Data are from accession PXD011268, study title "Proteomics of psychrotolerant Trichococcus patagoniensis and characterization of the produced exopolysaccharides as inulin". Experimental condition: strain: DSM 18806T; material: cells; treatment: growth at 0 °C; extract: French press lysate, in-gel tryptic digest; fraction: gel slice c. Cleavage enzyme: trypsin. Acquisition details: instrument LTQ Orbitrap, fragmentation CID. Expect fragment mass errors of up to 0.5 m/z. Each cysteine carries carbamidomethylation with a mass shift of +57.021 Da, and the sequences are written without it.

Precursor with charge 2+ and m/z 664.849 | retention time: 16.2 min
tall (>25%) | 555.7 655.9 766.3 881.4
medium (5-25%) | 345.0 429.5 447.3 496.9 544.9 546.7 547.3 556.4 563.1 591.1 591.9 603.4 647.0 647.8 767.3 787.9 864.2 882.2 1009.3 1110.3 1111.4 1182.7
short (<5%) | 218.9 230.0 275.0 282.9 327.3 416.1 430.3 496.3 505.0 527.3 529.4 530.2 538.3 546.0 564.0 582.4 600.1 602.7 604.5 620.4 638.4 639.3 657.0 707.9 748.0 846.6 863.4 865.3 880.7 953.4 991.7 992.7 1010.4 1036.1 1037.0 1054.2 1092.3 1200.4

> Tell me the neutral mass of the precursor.
The expression (m/z − 1.00728) × 2 evaluates to 1327.683 Da.

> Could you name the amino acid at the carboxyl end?
The residue is lysine (K).

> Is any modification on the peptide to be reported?
No modification to report.

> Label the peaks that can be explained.
275.0: y2 +KK, 447.3: y4 +AT, 603.4: y6 +GV, 766.3: y7 +Y, 881.4: y8 +D, 1009.3: y9 +Q, 1110.3: y10 +T, 555.7: y10^2, 591.1: y11^2 +A, 218.9: b2 +FA, 563.1: b5 +TQD, 953.4: b9, 1182.7: b11 +TK, 863.4: y8-H2O, 546.7: y10-H2O^2, 655.9: parent-H2O^2, 564.0: b5 iso1, 604.5: y6 iso1, 767.3: y7 iso1, 1010.4: y9 iso1, 1111.4: y10 iso1

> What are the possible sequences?
FATQDYGVATKK
Confidence: 99%

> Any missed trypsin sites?
No cut occurred after K11, so the count is 1.

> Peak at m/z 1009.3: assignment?
m/z 1009.3: y9, the last 9 residues (QDYGVATKK), charge 1+.

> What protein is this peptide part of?
Amino acid ABC transporter substrate-binding protein (PAAT family) (C8U37_11425, A0A2T5IHG3), residues 233 to 244.

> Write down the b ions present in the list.
b2, b5, b9 and b11.